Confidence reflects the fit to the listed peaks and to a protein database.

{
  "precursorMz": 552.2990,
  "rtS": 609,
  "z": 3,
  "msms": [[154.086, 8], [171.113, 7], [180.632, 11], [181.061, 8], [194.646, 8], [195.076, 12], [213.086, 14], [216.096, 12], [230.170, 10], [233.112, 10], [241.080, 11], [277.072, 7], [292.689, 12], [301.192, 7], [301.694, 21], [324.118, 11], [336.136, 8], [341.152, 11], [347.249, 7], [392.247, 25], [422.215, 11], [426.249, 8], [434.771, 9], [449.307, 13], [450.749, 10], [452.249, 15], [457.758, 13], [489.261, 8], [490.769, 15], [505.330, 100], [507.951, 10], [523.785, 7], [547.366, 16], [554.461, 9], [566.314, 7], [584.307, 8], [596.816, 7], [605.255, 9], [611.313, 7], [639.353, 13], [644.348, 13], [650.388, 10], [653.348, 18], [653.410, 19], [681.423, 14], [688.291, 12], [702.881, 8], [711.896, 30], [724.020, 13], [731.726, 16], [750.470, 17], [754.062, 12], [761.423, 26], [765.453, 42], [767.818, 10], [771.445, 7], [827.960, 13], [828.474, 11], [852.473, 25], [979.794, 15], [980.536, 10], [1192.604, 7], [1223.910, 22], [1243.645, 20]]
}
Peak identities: y2 +VD (233.11), b1 +(+304.21)-S (392.25), b2 +I (505.33), b4 +PY (765.45), b5 +S (852.47), b6 +Q (980.54), b8-H2O (1192.60), internal-PYSQE (605.26)
Candidates, best first: {"(+304.21)-SIPYSQETLVVD": 0.99}
Elemental formula: C68[13C]7H120N14[15N]2O25
Monoisotopic mass: 1653.8786 Da
Error: -2.1 ppm
Share of listed intensity explained: 25%
Bonds covered: 6 of 11
Protein match: Apelin receptor (APLNR, P35414)
Species: Homo sapiens

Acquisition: Species: Homo sapiens. The sample: run type: fraction series; material: spinal cord tissue; extract: high-pH reversed-phase peptide fraction; fraction: 60. Protease used: trypsin. Acquired on Orbitrap Astral with HCD.